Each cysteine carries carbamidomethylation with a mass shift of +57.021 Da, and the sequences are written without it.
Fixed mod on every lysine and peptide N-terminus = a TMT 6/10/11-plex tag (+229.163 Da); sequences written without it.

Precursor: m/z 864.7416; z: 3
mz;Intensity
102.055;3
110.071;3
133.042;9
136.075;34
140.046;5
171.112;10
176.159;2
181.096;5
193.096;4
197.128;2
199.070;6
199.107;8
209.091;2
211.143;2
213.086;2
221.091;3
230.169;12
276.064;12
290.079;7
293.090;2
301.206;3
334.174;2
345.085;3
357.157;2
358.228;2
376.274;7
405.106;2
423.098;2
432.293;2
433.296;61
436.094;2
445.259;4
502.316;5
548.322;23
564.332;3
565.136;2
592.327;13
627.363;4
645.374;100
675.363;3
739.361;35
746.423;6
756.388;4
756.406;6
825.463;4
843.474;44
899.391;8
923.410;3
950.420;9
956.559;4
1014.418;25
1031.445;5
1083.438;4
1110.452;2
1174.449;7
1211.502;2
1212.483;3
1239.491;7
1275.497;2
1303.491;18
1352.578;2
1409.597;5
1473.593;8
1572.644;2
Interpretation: AGSFM[+15.9949]CDCEIGYLPTPN[+0.9840]GK
Certainty: 0.99
PTMs: oxidation on M5 and deamidation on N17
Theoretical neutral mass: 2591.2112 Da
Mass error: -3.2 ppm
Share of listed intensity explained: 89%
Backbone bonds with an ion: 17 of 18
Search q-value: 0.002
Residues whose order the peaks leave open: I10-G11
Marked peaks:
  102.055 imm E
  133.042 imm C(cam)
  136.075 imm Y
  171.112 internal IG
  181.096 internal PT-H2O
  193.096 internal GY-CO
  199.107 internal PT
  211.143 internal LP
  213.086 internal PN[+0.9840]
  221.091 internal GY
  230.169 intact tag
  276.064 internal CD
  290.079 internal CE
  301.206 b1
  334.174 internal IGY
  358.228 b2
  376.274 y1
  405.106 internal DCE
  423.098 internal M[+15.9949]CD
  433.296 y2
  436.094 internal CDC
  445.259 b3
  548.322 y3
  564.332 a4
  565.136 internal CDCE
  592.327 b4
  627.363 y4-H2O
  645.374 y4
  675.363 b5-CH4SO
  739.361 b5
  746.423 y5
  825.463 y6-H2O
  843.474 y6
  899.391 b6
  950.420 b7-CH4SO
  956.559 y7
  1014.418 b7
  1110.452 b8-CH4SO
  1174.449 b8
  1239.491 b9-CH4SO
  1275.497 a9
  1303.491 b9
  1352.578 b10-CH4SO
  1409.597 b11-CH4SO
  1473.593 b11

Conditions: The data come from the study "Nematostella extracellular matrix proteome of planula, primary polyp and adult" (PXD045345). In terms of species, the sample is from Nematostella vectensis. Conditions of this sample: material: decellularized mesoglea (extracellular matrix). Protein digestion was performed with trypsin. Instrument of acquisition: Q Exactive.